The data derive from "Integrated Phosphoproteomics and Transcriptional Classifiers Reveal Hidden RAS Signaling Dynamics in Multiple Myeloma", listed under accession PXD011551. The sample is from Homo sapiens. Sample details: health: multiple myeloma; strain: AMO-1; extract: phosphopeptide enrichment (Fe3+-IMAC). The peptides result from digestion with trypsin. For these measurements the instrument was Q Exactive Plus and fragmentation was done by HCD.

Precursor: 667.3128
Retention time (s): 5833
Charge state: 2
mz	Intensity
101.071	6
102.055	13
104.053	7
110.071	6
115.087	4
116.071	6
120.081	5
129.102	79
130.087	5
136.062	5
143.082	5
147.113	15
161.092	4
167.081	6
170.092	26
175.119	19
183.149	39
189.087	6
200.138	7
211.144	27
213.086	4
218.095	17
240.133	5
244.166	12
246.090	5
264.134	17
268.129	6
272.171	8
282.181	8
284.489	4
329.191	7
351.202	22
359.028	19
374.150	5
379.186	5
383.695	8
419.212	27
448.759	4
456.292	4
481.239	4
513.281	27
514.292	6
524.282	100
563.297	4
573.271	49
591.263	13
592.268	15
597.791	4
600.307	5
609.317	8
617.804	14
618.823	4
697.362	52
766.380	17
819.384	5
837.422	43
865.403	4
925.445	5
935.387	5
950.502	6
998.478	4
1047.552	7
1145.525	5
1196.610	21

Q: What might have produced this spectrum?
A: STPLAS[+79.9663]PSPSPGR
Certainty: 99%
Runners-up: none in contention

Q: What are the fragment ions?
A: 175.119 = y1, 329.191 = y3, 513.281 = y5, 600.307 = y6, 697.362 = y7, 935.387 = y9, 1145.525 = y11, 573.271 = y11++, 189.087 = b2, 766.380 = y8-H3PO4, 383.695 = y8-H3PO4++, 837.422 = y9-H3PO4, 419.212 = y9-H3PO4++, 950.502 = y10-H3PO4, 1047.552 = y11-H3PO4, 524.282 = y11-H3PO4++, 268.129 = b3-H2O, 161.092 = a2, 183.149 = internal-PL-CO, 211.144 = internal-PL, 282.181 = internal-PLA

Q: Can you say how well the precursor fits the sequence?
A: The m/z should be 667.3110 in theory, so the error is +2.7 ppm.